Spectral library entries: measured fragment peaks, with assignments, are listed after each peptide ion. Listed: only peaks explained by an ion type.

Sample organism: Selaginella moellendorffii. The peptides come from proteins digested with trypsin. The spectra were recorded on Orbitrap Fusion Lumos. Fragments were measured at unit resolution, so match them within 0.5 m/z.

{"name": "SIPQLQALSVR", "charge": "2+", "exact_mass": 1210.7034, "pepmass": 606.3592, "peak_list": [[361.32, 3, "y3"], [506.61, 100, "y9++"], [539.47, 1, "b5"], [738.54, 1, "b7"], [851.71, 2, "b8"], [852.64, 1, "b8 13C"], [1011.83, 6, "y9"], [1012.80, 2, "y9 13C"]]}
Certainty: 0.98